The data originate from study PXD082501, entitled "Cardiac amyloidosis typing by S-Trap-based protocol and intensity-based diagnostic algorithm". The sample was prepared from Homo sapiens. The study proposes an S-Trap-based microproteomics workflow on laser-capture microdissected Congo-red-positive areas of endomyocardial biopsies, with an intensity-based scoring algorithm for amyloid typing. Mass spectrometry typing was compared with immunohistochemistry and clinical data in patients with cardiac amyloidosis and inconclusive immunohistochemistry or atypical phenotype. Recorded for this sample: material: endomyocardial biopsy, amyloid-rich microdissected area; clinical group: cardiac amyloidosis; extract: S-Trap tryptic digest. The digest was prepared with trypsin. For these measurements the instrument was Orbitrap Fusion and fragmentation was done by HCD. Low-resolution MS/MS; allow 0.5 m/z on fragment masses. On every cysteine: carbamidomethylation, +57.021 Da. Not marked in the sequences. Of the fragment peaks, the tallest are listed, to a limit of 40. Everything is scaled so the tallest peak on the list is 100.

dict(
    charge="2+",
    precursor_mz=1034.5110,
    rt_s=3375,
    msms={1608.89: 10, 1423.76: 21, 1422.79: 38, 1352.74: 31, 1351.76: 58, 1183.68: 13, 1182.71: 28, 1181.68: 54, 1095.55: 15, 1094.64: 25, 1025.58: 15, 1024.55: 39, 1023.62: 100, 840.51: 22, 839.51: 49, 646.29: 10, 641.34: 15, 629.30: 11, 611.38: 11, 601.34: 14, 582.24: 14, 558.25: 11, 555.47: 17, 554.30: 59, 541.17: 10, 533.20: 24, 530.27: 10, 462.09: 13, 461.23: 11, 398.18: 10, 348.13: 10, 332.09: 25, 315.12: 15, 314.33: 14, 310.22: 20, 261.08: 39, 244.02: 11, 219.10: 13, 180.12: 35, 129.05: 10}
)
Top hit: IM[Oxidation]AENAAGISAPSPTSPFYK (0.99)
Mods: oxidation on M2; Formula: C92H142N22O30S; Calculated monoisotopic mass: 2066.9983 Da; Precursor error: +4.4 ppm; Bond coverage: 12 of 19; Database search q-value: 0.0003; Protein match: Titin (TTN, Q8WZ42); Protein positions: 22656-22675; Taxon: Homo sapiens; Neutral mass: 2067.007 Da; Stretches of unproven order: I1-M2, N5-A6, G8-I9, P12-S13, P14-T15, P17-F18, Y19-K20
Fragment annotation: 261.08 b(2), 310.22 y(2), 314.33 b(3)-H2O, 332.09 b(3), 461.23 b(4), 554.30 y(4), 555.47 y(4) isotope, 558.25 b(5)-NH3, 629.30 b(6)-NH3, 641.34 y(5), 646.29 b(6), 839.51 y(7), 840.51 y(7) isotope, 1023.62 y(9), 1024.55 y(9) isotope, 1094.64 y(10), 1095.55 y(10) isotope, 1181.68 y(11), 1182.71 y(11) isotope, 1351.76 y(13), 1352.74 y(13) isotope, 1422.79 y(14), 1423.76 y(14) isotope